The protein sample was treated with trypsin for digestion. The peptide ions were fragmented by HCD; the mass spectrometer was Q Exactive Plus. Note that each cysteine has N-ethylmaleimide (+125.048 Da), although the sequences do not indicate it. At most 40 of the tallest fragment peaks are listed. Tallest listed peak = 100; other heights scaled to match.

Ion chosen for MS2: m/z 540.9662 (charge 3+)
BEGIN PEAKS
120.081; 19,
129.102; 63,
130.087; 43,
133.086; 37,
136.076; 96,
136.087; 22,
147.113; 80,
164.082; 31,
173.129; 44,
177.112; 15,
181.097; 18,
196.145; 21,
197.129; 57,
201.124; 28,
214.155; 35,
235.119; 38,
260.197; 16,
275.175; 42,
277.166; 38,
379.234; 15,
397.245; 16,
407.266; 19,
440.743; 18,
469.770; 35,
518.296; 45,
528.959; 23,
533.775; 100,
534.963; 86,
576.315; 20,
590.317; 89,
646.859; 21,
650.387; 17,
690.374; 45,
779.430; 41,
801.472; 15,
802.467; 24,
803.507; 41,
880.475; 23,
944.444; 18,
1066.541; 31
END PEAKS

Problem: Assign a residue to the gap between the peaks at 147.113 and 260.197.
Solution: The observed gap, 113.084, agrees with the residue mass of leucine or isoleucine (L/I), 113.084.

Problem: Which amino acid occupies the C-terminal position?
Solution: The residue is lysine (K).

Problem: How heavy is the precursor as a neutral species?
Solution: Using (m/z − 1.00728) × 3, the mass is 1619.877 Da.

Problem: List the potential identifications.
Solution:
1. QLSLLGETEKDFLK (confidence 0.99)

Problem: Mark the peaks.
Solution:
147.11,y(1)
260.20,y(2)
407.27,y(3)
650.39,y(5)
779.43,y(6)
880.48,y(7)
440.74,y(7)^2
1066.54,y(9)
533.78,y(9)^2
590.32,y(10)^2
646.86,y(11)^2
690.37,y(12)^2
129.10,y(1)-H2O
130.09,y(1)-NH3
214.16,a(2)
534.96,parent-H2O^3
173.13,int(LS-CO)
201.12,int(LS)
120.08,F immonium

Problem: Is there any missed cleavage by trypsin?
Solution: 1 in total, after K10.

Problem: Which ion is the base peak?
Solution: At m/z 533.775: y(9)^2, corresponding to the last 9 residues (GETEKDFLK), charge 2+.

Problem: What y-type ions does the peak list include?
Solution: y1, y2, y3, y5, y6, y7, y9, y10, y11 and y12.